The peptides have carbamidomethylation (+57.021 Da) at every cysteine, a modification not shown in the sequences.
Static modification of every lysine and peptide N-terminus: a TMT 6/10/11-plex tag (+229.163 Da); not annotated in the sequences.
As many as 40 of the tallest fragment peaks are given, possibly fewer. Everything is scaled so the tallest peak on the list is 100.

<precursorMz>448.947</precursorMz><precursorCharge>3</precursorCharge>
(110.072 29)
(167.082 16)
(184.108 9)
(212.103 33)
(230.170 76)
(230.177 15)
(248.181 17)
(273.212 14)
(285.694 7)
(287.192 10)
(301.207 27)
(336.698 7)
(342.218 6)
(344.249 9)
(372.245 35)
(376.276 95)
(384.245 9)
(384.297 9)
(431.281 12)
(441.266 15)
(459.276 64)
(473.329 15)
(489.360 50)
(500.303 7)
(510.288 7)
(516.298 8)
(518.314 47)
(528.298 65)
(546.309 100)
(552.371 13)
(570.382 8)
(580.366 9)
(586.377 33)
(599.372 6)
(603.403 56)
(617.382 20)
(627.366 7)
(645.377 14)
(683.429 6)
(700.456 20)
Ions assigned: 376.276 (y1 +K) | 489.360 (y2 +L) | 603.403 (y3 +N) | 700.456 (y4 +P) | 301.207 (b1 +A) | 372.245 (b2 +A) | 459.276 (b3 +S) | 546.309 (b4 +S) | 645.377 (b5 +V) | 586.377 (y3-NH3) | 683.429 (y4-NH3) | 342.218 (y4-NH3 2+) | 441.266 (b3-H2O) | 528.298 (b4-H2O) | 627.366 (b5-H2O) | 273.212 (a1) | 344.249 (a2) | 431.281 (a3) | 518.314 (a4) | 617.382 (a5) | 184.108 (internal PN-CO) | 212.103 (internal PN) | 230.170 (whole tag)
Call: AASSVPNLK [99%]
Modifications: only the fixed ones
Matched intensity: 81%
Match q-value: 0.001
From protein: Microtubule-associated protein 1S (MAP1S, Q66K74)
Species: Homo sapiens
Residues whose order the peaks leave open: none

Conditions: Taxonomy: Homo sapiens. Sample conditions: run type: fraction series; material: cells; fraction: 6. Cleavage enzyme: trypsin. Instrument: Q Exactive HF, HCD.